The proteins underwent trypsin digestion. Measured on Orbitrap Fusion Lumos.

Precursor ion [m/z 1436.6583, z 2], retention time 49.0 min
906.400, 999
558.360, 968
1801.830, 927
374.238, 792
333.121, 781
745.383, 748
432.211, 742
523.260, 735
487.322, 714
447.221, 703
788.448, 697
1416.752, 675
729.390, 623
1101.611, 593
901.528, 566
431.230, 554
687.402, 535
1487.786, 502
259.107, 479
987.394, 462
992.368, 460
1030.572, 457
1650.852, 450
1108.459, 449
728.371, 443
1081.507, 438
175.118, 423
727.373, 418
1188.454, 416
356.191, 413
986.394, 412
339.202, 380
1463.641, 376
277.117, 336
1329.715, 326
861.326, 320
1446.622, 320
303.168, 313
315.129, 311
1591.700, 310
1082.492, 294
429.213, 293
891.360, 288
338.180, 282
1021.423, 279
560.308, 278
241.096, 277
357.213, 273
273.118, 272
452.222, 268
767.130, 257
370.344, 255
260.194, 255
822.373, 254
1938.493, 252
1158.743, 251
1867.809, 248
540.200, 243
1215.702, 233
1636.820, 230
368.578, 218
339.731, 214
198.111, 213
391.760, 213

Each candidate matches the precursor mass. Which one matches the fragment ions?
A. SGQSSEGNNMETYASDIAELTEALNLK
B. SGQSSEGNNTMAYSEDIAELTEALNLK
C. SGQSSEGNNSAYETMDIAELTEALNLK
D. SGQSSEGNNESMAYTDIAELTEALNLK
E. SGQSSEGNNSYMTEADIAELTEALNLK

A
Counting the matched b and y ions gives 16 for A, 12 for B, 12 for C, 12 for D and 12 for E.

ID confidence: confident
Peak identities:
260.194  y(2) +LK
374.238  y(3) +N
487.322  y(4) +L
558.360  y(5) +A
687.402  y(6) +E
788.448  y(7) +T
901.528  y(8) +L
1030.572  y(9) +E
1101.611  y(10) +A
1329.715  y(12) +DI
1416.752  y(13) +S
1487.786  y(14) +A
1650.852  y(15) +Y
273.118  b(3) +SGQ
861.326  b(9)
992.368  b(10) +M
357.213  y(3)-NH3